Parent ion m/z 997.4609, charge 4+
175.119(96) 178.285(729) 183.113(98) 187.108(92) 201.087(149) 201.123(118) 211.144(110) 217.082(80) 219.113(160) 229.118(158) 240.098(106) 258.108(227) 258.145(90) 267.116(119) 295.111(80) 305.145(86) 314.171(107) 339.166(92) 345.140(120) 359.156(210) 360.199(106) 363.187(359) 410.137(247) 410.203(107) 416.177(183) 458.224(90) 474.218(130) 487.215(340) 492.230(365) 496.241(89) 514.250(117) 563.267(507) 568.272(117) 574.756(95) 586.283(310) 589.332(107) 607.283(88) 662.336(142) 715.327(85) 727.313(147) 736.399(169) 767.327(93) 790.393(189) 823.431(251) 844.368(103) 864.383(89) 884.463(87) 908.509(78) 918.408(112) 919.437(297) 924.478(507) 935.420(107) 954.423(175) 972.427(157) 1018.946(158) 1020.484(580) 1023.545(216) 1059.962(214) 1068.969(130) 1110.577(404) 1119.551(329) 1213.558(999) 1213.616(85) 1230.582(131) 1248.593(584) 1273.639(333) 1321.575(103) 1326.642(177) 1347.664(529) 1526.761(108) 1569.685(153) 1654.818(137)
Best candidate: ASEQAVEEQPQAHTEAEAETFAADVVEVTEQVAESEK, probability 0.98
Calculated mass: 3985.8189 Da; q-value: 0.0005; Protein match: Signal recognition particle receptor FtsY (ftsY, P10121); Taxon: Escherichia coli; Precursor neutral mass: 3985.814 Da; Order not shown by the fragments: A1-Q4, P10-E17, A18-T20, F21-V25, S35-K37
Interpreted peaks: y3 363.187 | y4 492.230 | y5 563.267 | y6 662.336 | y7 790.393 | y8 919.437 | y9 1020.484 | y10 1119.551 | y11 1248.593 | y12 1347.664 | b4 416.177 | b5 487.215 | b6 586.283 | b7 715.327 | b8 844.368 | b9 972.427 | b17++ 918.408 | b20++ 1068.969 | y2-H2O 258.145 | y4-H2O 474.218 | y11-H2O 1230.582 | b6-H2O 568.272 | b9-H2O 954.423 | b20-H2O++ 1059.962 | VT-H2O internal 183.113 | EA internal 201.087 | VT internal 201.123 | SE internal 217.082 | FA internal 219.113 | VE internal 229.118 | EQ-H2O internal 240.098 | EQ internal 258.108 | DVV internal 314.171 | SEQ internal 345.140 | TEQ internal 359.156 | VTEQ internal 458.224

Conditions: The sample was taken from Escherichia coli. The study develops and validates false-discovery-rate estimation for protein-protein interactions identified by crosslinking mass spectrometry in E. coli. In this dataset, complexes affinity-purified from E. coli K12 strains with endogenously SPA-tagged RpoB, NusG or YacL were crosslinked with the photoactivatable crosslinker sulfo-SDA. Crosslinked peptides were separated by size exclusion and acquired per fraction in duplicate injections to map the binding site of YacL on RNA polymerase. The sample: run type: fraction series; strain: K12; material: affinity pull-down eluate from cell lysate; genotype: SPA-tagged yacL; treatment: anti-FLAG pull-down, bait YacL; extract: sulfo-SDA crosslinked tryptic peptides, peptide size exclusion fraction; fraction: SEC fraction 06. Protease for the digest: trypsin. MS/MS acquired on Orbitrap Fusion Lumos.